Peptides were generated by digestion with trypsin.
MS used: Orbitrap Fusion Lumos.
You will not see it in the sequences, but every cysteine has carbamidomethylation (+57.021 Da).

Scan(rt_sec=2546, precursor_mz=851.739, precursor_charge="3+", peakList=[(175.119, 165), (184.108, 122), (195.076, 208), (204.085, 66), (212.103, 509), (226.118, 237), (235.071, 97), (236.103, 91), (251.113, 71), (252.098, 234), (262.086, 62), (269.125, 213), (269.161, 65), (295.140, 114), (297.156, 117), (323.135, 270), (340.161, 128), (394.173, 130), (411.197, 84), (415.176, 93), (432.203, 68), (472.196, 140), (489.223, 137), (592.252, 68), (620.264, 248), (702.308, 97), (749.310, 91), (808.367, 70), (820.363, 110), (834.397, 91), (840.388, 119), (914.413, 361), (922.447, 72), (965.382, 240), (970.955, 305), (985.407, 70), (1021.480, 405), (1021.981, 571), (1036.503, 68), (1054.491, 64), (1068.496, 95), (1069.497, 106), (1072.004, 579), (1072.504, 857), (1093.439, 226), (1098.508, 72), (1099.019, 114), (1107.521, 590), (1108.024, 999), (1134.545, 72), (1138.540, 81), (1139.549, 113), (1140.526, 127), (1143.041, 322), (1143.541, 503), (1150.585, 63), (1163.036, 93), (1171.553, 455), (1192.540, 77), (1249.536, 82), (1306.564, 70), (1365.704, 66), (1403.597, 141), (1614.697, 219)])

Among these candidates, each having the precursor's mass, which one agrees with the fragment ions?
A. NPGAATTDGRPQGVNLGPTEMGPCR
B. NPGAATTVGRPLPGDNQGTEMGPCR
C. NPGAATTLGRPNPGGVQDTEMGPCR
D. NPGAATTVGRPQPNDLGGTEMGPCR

C
Matching b and y ions: 15 for A, 15 for B, 23 for C and 19 for D.

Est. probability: 99%
Assignments:
ion	m/z
y1	175.119
a2	184.108
b2-NH3	195.076
b2	212.103
internal PGA	226.118
b3-H2O	251.113
b3-NH3	252.098
b3	269.125
internal PGAA	297.156
b4-NH3	323.135
b4	340.161
b5-NH3	394.173
b5	411.197
y3-NH3	415.176
y3	432.203
y4-NH3	472.196
y4	489.223
y5	620.264
y13++	702.308
y6	749.310
y17++	914.413
y8	965.382
y18++	970.955
y19++	1021.480
y19++ 13C	1021.981
y20++	1072.004
y20++ 13C	1072.504
y9	1093.439
y21-H2O++	1098.508
y21-NH3++	1099.019
y21++	1107.521
y21++ 13C	1108.024
y22++	1143.041
y22++ 13C	1143.541
b12	1150.585
y23-NH3++	1163.036
y23++	1171.553
y11	1249.536
y13	1403.597
y15	1614.697